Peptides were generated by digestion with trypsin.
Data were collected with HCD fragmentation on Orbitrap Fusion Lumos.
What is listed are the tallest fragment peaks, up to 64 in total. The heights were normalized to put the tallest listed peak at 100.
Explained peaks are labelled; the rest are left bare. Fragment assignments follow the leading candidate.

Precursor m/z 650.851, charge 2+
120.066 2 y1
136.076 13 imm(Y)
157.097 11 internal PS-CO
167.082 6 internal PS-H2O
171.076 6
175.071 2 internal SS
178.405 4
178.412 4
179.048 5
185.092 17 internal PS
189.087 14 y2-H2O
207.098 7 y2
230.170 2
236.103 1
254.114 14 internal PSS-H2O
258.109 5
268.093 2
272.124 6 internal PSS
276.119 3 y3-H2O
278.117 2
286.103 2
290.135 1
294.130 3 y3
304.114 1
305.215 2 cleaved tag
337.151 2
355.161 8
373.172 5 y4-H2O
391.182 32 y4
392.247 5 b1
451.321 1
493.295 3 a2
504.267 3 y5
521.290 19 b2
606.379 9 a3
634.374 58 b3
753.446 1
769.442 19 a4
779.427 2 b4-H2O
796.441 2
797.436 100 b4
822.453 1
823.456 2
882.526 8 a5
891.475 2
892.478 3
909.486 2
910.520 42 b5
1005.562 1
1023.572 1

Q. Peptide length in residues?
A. The peptide is 9 residues long.

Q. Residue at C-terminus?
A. T, that is, threonine.

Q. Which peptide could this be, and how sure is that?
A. (tmtpro)-SELYLPSST, very strong

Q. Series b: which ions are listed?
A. b1, b2, b3, b4 and b5.

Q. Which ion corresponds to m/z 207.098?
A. m/z 207.098 is due to y2, that is, the last 2 residues (ST), charge 1+.

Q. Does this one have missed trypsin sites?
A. None present.